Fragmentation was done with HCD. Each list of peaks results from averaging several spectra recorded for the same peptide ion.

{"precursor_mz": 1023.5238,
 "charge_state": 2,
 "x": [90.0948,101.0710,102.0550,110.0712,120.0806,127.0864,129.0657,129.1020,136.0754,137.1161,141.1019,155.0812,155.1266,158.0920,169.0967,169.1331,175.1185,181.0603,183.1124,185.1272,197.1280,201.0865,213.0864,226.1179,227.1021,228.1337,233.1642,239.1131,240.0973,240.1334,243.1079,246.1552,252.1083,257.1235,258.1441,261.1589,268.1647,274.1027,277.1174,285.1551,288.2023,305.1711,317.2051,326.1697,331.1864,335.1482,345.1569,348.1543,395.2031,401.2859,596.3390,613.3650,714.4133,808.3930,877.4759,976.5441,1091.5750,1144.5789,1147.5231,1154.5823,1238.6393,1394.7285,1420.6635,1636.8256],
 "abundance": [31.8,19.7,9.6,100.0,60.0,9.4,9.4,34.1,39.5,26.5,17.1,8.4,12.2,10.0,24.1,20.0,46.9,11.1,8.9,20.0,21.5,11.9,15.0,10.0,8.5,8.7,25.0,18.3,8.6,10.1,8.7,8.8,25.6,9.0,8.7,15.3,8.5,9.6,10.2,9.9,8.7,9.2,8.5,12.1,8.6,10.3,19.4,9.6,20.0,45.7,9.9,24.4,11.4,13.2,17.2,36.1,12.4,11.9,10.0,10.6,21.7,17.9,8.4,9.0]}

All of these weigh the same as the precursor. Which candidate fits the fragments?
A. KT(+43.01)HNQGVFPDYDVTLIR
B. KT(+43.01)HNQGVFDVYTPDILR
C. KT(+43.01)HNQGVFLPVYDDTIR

Answer: B (KT(+43.01)HNQGVFDVYTPDILR).

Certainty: 0.99
Peak annotations:
| m/z | ion |
|---|---|
| 101.0710 | imm. Q |
| 110.0712 | imm. H |
| 120.0806 | imm. F |
| 136.0754 | imm. Y |
| 158.0920 | y1-NH3+ |
| 175.1185 | y1+ |
| 213.0864 | int. PD |
| 243.1079 | int. NQ |
| 252.1083 | int. HN |
| 285.1551 | int. QGV |
| 288.2023 | y2+ |
| 326.1697 | int. PDI |
| 401.2859 | y3+ |
| 596.3390 | y5-NH3+ |
| 613.3650 | y5+ |
| 714.4133 | y6+ |
| 877.4759 | y7+ |
| 976.5441 | y8+ |
| 1091.5750 | y9+ |
| 1238.6393 | y10+ |
| 1394.7285 | y12+ |
| 1636.8256 | y14+ |